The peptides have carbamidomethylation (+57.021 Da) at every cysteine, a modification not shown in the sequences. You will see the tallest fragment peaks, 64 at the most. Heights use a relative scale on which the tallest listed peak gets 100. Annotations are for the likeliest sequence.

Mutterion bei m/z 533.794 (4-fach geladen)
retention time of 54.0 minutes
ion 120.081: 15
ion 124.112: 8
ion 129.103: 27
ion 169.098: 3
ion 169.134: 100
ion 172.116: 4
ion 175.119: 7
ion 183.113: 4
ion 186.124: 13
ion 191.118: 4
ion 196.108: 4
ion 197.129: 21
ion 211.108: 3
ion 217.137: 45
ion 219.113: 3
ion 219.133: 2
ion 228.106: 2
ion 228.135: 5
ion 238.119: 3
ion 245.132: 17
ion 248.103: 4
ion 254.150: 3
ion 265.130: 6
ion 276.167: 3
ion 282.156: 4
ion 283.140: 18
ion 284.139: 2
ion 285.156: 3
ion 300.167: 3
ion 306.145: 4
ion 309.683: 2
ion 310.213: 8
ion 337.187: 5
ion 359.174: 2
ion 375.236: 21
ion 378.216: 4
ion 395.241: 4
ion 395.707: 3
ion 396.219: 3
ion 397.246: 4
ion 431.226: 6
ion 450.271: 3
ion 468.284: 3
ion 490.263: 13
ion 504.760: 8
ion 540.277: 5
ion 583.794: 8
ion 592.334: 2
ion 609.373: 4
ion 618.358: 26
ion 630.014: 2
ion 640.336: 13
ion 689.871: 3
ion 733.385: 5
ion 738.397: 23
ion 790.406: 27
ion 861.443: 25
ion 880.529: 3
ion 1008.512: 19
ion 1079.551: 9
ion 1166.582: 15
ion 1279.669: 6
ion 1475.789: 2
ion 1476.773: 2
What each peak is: 120.081 (F immonium) | 169.134 (int(PV-CO)) | 175.119 (y1) | 186.124 (int(GK)) | 191.118 (int(AF-CO)) | 197.129 (int(PV)) | 217.137 (a2) | 219.113 (int(AF)) | 228.135 (int(LN)) | 245.132 (b2) | 276.167 (y2) | 285.156 (int(LNG)) | 300.167 (int(NGK)) | 306.145 (int(SAF)) | 309.683 (y5^2) | 310.213 (int(PVI)) | 359.174 (int(MLN)) | 375.236 (y3) | 395.707 (y7^2) | 397.246 (int(PVIS)) | 431.226 (y8^2) | 468.284 (int(PVISA)) | 490.263 (y4) | 504.760 (y9^2) | 540.277 (y10^2) | 583.794 (y11^2) | 618.358 (y5) | 630.014 (y18^3) | 640.336 (y12^2) | 689.871 (y13^2) | 733.385 (y6) | 738.397 (y14^2) | 790.406 (y7) | 861.443 (y8) | 1008.512 (y9) | 1079.551 (y10) | 1166.582 (y11) | 1279.669 (y12) | 1475.789 (y14)
Ranked matches:
  LMLNGKPVISAFAGDKDVTR	99%
Calculated mass: 2131.1460 Da; From protein: Cerebellin-4 (CBLN4, Q9NTU7); Taxon: Homo sapiens; Neutral mass: 2131.147 Da

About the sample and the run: Species sampled: Homo sapiens. Fragmentation by HCD.